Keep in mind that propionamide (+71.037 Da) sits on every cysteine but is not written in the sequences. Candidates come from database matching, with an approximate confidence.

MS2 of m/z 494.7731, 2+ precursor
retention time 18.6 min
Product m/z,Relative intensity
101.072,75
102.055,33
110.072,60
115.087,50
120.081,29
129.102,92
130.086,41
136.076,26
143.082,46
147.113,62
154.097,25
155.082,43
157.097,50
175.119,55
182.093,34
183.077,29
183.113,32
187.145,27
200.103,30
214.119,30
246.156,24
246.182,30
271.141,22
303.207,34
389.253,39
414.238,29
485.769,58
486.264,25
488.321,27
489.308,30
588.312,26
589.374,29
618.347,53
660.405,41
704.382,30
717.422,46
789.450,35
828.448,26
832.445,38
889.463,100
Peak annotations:
175.119  y1 +R
389.253  y3 +IT
488.321  y4 +V
589.374  y5 +T
660.405  y6 +A
789.450  y7 +E
200.103  b2 +QA
182.093  b2-H2O
183.077  b2-NH3
101.072  a1
485.769  precursor-H2O 2+
486.264  precursor-NH3 2+
102.055  imm(E)
Best match: QAEATVITR (90%)
Modified residues: none; Theoretical neutral mass: 987.5349 Da; Precursor error: -3.3 ppm; Observed mass: 987.532 Da; Residues whose order the peaks leave open: Q1-A2, I7-T8
Looks chimeric with: AAQVESVGVK (2+), giving b2 143.082, y1 147.113, y2 246.182, b3 271.141, y3 303.207, y5 489.308, y6 618.347, y7 717.422

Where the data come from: The digest was prepared with trypsin. These spectra were measured on Q Exactive.